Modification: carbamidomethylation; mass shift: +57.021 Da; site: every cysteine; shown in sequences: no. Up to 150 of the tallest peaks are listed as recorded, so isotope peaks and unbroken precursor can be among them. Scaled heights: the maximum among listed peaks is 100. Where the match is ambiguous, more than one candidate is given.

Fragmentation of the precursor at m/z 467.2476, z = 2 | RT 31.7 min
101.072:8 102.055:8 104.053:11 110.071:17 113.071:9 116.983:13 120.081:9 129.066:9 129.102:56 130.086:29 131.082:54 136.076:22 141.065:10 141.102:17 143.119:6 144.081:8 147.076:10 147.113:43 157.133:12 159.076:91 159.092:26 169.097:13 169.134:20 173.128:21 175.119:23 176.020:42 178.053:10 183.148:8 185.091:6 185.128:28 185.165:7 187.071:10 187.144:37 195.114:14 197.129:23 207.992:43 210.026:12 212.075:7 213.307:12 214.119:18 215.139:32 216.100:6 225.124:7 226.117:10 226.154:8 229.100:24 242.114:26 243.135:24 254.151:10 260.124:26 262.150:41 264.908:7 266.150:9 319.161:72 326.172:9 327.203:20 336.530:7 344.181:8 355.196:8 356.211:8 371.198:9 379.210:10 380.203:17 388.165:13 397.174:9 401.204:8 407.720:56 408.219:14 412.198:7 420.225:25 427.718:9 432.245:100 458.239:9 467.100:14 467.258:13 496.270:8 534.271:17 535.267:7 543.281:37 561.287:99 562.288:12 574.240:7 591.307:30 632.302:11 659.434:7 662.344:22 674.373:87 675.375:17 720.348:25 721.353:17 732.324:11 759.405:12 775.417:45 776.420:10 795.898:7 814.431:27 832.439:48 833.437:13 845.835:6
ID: TGTLELGDK (near certain, 99%)
Modified residues: none | Calculated monoisotopic mass: 932.4815 Da | Intensity explained: 55% | Bond coverage: 7 of 8 | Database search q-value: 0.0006 | Observed mass: 932.481 Da | Order not fixed by the main ion series: G7-D8
Fragment matches:
- y4, 432.25
- y5, 561.29
- b2, 159.08
- y6, 674.37
- y3, 319.16
- y8-H2O++, 407.72
- y1-H2O, 129.10
- a2, 131.08
- y8, 832.44
- y7, 775.42
- y1, 147.11
- TL-CO internal, 187.14
- y5-H2O, 543.28
- TL internal, 215.14
- y1-NH3, 130.09
- y8-H2O, 814.43
- b3-H2O, 242.11
- b3, 260.12
- LE internal, 243.14
- TL-H2O internal, 197.13
- y6 13C, 675.38
- y8-H2O++ 13C, 408.22
- y8 13C, 833.44
- y5 13C, 562.29
- b2-H2O, 141.07
- y7 13C, 776.42
- y7-H2O++, 379.21
- TLE-H2O internal, 326.17
- p-H2O++, 458.24
- TLE internal, 344.18
- immonium E, 102.06
- b4-H2O, 355.20
- GTLE internal, 401.20
- LE-H2O internal, 225.12

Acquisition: Species in the dataset: Mus musculus and Rattus norvegicus. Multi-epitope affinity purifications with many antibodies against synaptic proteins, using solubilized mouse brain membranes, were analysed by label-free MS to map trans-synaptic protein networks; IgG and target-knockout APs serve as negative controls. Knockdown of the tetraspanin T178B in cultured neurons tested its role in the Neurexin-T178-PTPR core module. Protein digestion was performed with trypsin.